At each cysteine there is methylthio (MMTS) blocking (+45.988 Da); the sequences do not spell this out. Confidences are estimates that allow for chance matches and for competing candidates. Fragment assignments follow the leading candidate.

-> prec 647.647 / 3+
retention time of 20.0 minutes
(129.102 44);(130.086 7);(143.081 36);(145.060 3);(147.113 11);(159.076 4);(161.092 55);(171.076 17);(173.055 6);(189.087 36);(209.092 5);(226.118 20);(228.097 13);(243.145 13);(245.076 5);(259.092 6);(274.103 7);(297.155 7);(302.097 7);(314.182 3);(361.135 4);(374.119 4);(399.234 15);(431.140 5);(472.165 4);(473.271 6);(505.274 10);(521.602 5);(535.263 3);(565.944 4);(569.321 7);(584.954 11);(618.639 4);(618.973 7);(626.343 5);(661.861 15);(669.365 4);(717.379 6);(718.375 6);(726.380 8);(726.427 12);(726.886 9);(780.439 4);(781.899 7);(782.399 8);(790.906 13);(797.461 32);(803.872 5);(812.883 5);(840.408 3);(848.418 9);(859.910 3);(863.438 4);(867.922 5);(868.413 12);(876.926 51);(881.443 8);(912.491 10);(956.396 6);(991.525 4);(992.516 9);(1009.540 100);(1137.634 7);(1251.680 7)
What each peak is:
- 129.102: y1-H2O
- 130.086: y1-NH3
- 145.060: internal-GD-CO
- 147.113: y1
- 159.076: internal-TG
- 161.092: a2
- 171.076: b2-H2O
- 173.055: internal-GD
- 189.087: b2
- 228.097: b3-H2O
- 243.145: internal-NK
- 245.076: internal-DE
- 259.092: internal-EE
- 274.103: internal-TGD
- 302.097: internal-GDE
- 314.182: internal-ANK
- 361.135: b4
- 374.119: internal-DEE
- 399.234: y7(2+)
- 431.140: internal-GDEE
- 472.165: b5-H2O
- 473.271: y4
- 505.274: y9(2+)
- 565.944: y15(3+)
- 569.321: y10(2+)
- 584.954: y16(3+)
- 618.639: y17(3+)
- 618.973: y17(3+) isotope
- 626.343: y11(2+)
- 661.861: y12(2+)
- 717.379: y13-H2O(2+)
- 726.380: y13(2+)
- 726.427: y6
- 726.886: y13(2+) isotope
- 780.439: y7-NH3
- 781.899: y14-H2O(2+)
- 782.399: y14-H2O(2+) isotope
- 790.906: y14(2+)
- 797.461: y7
- 848.418: y15(2+)
- 867.922: y16-H2O(2+)
- 868.413: y16-NH3(2+)
- 876.926: y16(2+)
- 912.491: y8
- 991.525: y9-H2O
- 992.516: y9-NH3
- 1009.540: y9
- 1137.634: y10
- 1251.680: y11
Peptide call: STGDEEANKPDAPRPTQK
Conf.: confident
Molecular formula: C79H129N25O32; Matched intensity: 84%; Bonds covered: 14 of 17; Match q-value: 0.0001; Source protein: Mg-protoporphyrin IX chelatase (AXG93_93s1460, A0A176WSA2); Taxon: Marchantia polymorpha

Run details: The sample was obtained from Marchantia polymorpha. Cleaved with trypsin. Tandem mass spectra were obtained on Orbitrap Exploris 480 by means of HCD fragmentation.